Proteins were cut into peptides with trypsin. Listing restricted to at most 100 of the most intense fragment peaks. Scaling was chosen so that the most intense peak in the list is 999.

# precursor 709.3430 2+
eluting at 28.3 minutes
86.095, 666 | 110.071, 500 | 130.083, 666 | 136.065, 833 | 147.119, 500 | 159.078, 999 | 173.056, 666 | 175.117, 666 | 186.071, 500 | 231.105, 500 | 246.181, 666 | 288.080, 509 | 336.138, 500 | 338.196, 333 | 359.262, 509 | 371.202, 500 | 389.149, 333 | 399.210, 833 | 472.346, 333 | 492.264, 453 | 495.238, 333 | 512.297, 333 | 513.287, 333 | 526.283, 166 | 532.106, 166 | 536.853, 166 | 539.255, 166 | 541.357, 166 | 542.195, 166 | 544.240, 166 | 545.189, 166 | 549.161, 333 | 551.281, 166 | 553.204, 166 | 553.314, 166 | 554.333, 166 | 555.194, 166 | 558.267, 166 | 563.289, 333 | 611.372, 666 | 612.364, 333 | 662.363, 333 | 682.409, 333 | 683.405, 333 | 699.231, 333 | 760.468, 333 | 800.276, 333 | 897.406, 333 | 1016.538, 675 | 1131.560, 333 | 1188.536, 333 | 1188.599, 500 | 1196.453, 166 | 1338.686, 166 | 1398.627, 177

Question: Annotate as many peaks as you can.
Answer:
ion	m/z
y1 +K	147.119
y2 +V	246.181
y3 +I	359.262
y4 +I	472.346
y9	1016.538
y10 +D	1131.560
y11 +G	1188.599
b2 +TG	159.078
y1-NH3	130.083
b9-H2O	800.276
internal DGD	288.080
imm L/I	86.095

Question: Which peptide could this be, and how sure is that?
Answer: TGAGDGDDEQIIVK
Estimated confidence: 99%

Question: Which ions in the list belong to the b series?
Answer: b2.

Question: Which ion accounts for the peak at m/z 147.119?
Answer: The signal at m/z 147.119 is annotated y1: the last residue (K), charge 1+.

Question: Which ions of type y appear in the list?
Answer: y1, y2, y3, y4, y9, y10 and y11.